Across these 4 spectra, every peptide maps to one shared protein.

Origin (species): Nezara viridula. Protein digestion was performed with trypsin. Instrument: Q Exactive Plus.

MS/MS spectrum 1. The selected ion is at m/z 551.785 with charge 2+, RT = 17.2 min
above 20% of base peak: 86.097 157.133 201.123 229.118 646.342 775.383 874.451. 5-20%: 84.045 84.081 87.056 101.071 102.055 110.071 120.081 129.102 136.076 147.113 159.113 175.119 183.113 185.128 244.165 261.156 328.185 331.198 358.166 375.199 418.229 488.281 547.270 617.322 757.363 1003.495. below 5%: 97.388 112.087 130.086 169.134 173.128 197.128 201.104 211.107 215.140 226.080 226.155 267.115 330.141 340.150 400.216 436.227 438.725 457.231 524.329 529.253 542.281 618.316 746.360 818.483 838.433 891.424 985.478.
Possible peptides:
1. VEVEVESSPK, high
Ions assigned: 84.05 imm. E-H2O, 84.08 imm. K-NH3, 102.06 imm. E, 129.10 y1-H2O, 130.09 y1-NH3, 147.11 y1, 201.12 a2, 211.11 b2-H2O, 226.16 y2-H2O, 229.12 b2, 244.17 y2, 328.19 b3, 331.20 y3, 400.22 y4-H2O, 418.23 y4, 457.23 b4, 547.27 y5, 646.34 y6, 757.36 y7-H2O, 775.38 y7, 874.45 y8, 985.48 y9-H2O, 1003.50 y9

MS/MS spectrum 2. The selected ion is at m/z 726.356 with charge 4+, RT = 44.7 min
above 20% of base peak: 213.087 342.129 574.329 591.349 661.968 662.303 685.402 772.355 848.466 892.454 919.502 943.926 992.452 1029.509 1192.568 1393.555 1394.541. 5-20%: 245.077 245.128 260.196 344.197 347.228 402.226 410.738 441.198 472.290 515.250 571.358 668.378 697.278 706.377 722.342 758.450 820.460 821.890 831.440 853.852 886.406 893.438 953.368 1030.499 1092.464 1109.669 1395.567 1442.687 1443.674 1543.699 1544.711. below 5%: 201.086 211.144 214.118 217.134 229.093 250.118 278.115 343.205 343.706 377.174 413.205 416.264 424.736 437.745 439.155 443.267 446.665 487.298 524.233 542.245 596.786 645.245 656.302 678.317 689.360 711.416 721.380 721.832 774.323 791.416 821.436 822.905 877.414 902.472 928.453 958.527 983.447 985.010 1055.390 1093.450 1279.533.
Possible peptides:
1. KPFVVNYAPDEVTSYYHGEDPFSIK, high
Ions assigned: 213.09 int. PD, 214.12 int. VN, 217.13 int. PF-CO, 245.08 int. DE, 245.13 int. PF, 250.12 int. NY-CO, 260.20 y2, 278.12 int. NY, 342.13 int. PDE, 343.21 b6^2, 344.20 int. PFV, 347.23 y3, 424.74 b7^2, 439.16 int. HGED, 441.20 int. PDEV, 443.27 int. PFVV, 472.29 b4, 515.25 y9^2, 542.25 int. PDEVT, 571.36 b5, 574.33 y5-NH3, 591.35 y5, 596.79 y10^2, 661.97 y17^3, 662.30 y17^3 isotope, 668.38 b6-NH3, 678.32 y11^2, 685.40 b6, 706.38 y6, 721.83 y12^2, 772.36 y13^2, 821.89 y14^2, 831.44 b7-NH3, 848.47 b7, 877.41 y15-H2O^2, 886.41 y15^2, 902.47 b8-NH3, 919.50 b8, 928.45 b16-H2O^2, 943.93 y16^2, 983.45 y17-H2O^2, 992.45 y17^2, 1029.51 y9, 1192.57 y10, 1543.70 y13, 1544.71 y13 isotope

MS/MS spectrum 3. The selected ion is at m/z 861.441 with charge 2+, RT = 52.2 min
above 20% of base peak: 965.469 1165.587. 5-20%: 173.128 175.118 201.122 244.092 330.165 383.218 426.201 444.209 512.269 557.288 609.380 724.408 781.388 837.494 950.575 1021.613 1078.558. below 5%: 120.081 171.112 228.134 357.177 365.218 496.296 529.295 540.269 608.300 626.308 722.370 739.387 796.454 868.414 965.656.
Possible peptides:
1. SLENISIPSPNEFFK, high
Ions assigned: 120.08 imm. F, 173.13 a2, 201.12 b2, 228.13 int. NI, 244.09 int. EN, 330.17 b3, 357.18 int. LEN, 426.20 b4-H2O, 444.21 b4, 529.30 a5, 540.27 b5-NH3, 557.29 b5, 626.31 b6-H2O, 739.39 b7-H2O, 781.39 y6, 868.41 y7, 965.47 y8, 1078.56 y9, 1165.59 y10

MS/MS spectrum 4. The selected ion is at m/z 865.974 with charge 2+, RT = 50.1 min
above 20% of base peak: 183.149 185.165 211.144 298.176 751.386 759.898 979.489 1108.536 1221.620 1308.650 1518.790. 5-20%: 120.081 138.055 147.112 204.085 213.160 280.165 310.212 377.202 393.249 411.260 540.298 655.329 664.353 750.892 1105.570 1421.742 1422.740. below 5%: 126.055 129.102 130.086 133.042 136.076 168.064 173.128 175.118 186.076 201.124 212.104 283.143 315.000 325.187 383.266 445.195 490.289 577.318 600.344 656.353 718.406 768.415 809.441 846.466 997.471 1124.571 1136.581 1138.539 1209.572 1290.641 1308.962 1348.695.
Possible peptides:
1. LVPISLEDLSSSITEK, high
Ions assigned: 129.10 y1-H2O, 130.09 y1-NH3, 147.11 y1, 173.13 int. IS-CO, 183.15 int. PI-CO, 185.17 a2, 201.12 int. IS, 211.14 int. PI, 213.16 b2, 280.17 int. PIS-H2O, 298.18 int. PIS, 310.21 b3, 377.20 y3, 411.26 int. PISL, 445.20 int. SLED, 490.29 y4, 540.30 int. PISLE, 577.32 y5, 655.33 int. PISLED, 664.35 y6, 750.89 y14-H2O^2, 751.39 y7, 759.90 y14^2, 809.44 y15^2, 846.47 y8-H2O, 979.49 y9, 1108.54 y10, 1221.62 y11, 1290.64 y12-H2O, 1308.65 y12, 1421.74 y13, 1422.74 y13 isotope, 1518.79 y14

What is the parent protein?
Ataxin-2 C-terminal domain-containing protein (NEZAVI_LOCUS13744, A0A9P0HPR8).

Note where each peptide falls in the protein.
SLENISIPSPNEFFK (36-50), KPFVVNYAPDEVTSYYHGEDPFSIK (620-644), LVPISLEDLSSSITEK (660-675), VEVEVESSPK (1054-1063).

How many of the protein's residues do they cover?
66 of the 1497 residues, or 4%.